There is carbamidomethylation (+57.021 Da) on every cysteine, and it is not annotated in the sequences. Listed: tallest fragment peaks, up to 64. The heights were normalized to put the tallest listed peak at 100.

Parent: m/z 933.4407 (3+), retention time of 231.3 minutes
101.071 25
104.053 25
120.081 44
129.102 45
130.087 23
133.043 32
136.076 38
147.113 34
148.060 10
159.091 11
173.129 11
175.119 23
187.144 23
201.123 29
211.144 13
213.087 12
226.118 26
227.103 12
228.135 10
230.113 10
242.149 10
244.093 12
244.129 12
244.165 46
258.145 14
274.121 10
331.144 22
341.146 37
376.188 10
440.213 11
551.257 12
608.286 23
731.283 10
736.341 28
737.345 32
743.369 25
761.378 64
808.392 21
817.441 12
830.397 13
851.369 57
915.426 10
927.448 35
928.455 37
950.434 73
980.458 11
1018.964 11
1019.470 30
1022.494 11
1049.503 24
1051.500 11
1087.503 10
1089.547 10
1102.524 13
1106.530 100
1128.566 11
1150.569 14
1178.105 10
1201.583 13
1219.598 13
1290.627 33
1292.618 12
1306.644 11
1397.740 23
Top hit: IFDGSLQPQDVMCSIGVVDQGCFPK selected as M+1
Confidence: 90%
Matched intensity: 66% | Bonds covered: 13 of 24 | Source protein: Rho GTPase-activating protein 29 (ARHGAP29, Q52LW3) | Residues: 885-909 | Taxon: Homo sapiens | Order not shown by the fragments: I1-D3, G4-Q7, P8-C13, C22-F23
Marked peaks:
147.113  y1
244.165  y2
551.257  y4
608.286  y5
736.341  y6
851.369  y7
950.434  y8
1049.503  y9
1106.530  y10
1219.598  y11
1306.644  y12
1018.964  y18^2
376.188  b3
761.378  b7
129.102  y1-H2O
130.087  y1-NH3
1201.583  y11-H2O
743.369  b7-H2O
173.129  internal SL-CO
201.123  internal SL
226.118  internal QP
242.149  internal LQ
244.093  internal QD
258.145  internal GSL
341.146  internal PQD
440.213  internal PQDV
731.283  internal PQDVMC
101.071  immonium Q
104.053  immonium M
120.081  immonium F
133.043  immonium C(cam)
737.345  y6 isotope
1019.470  y18^2 isotope

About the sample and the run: Species sampled: Homo sapiens. The proteins had been digested by trypsin. Peptide fragmentation: HCD.